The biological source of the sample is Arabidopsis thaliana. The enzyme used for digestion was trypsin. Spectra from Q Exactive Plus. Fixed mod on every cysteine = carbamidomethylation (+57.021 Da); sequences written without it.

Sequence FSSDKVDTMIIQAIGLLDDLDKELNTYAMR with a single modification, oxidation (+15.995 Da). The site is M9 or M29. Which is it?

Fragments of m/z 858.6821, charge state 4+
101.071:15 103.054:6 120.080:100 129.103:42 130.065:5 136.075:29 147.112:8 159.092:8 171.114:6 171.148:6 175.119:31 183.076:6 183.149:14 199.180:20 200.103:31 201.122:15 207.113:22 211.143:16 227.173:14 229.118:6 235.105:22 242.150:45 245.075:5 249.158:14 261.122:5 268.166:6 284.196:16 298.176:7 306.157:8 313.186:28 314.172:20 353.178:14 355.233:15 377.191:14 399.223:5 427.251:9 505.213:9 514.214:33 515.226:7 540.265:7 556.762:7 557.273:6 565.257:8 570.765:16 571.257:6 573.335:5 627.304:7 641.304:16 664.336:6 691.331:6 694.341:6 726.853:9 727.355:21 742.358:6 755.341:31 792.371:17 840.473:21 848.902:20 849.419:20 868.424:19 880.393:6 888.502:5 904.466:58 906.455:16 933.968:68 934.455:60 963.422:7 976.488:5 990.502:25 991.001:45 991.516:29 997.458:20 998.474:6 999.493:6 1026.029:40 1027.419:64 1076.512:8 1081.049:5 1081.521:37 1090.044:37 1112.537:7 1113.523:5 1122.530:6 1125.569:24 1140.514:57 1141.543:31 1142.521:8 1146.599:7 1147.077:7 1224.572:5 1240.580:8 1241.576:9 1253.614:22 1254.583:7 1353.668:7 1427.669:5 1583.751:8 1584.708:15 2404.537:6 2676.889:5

The ion evidence from y(16)^2+ at 933.968, b(9) at 1027.419 and b(10) at 1140.514 matches a modified M9 and not a modification on M29. M9 is the modified position, so the peptide reads FSSDKVDTM(ox)IIQAIGLLDDLDKELNTYAMR.

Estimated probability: 99%
Peak identities: 101.071 imm. Q | 120.080 imm. F | 136.075 imm. Y | 175.119 y(1) | 199.180 internal II-CO | 200.103 internal QA | 201.122 internal LD-CO | 207.113 a(2) | 227.173 internal II | 229.118 internal LD | 235.105 b(2) | 242.150 internal IQ | 284.196 internal IGL | 306.157 y(2) | 313.186 internal IQA | 355.233 internal IIQ | 377.191 y(3) | 399.223 internal GLLD | 505.213 b(9)-H2O^2+ | 514.214 b(9)^2+ | 540.265 y(4) | 565.257 b(5) | 570.765 b(10)^2+ | 627.304 b(11)^2+ | 641.304 y(5) | 664.336 b(6) | 691.331 b(12)^2+ | 726.853 b(13)^2+ | 755.341 y(6) | 792.371 y(13)^2+ | 848.902 y(14)^2+ | 868.424 y(7) | 880.393 b(8) | 933.968 y(16)^2+ | 990.502 y(17)^2+ | 991.001 y(17)^2+ isotope | 997.458 y(8) | 1026.029 y(18)^2+ | 1027.419 b(9) | 1076.512 b(10)-CH4SO | 1081.049 y(19)-H2O^2+ | 1081.521 y(19)-NH3^2+ | 1090.044 y(19)^2+ | 1122.530 b(10)-H2O | 1125.569 y(9) | 1140.514 b(10) | 1146.599 y(20)^2+ | 1240.580 y(10) | 1241.576 y(10) isotope | 1253.614 b(11) | 1353.668 y(11) | 1583.751 y(13)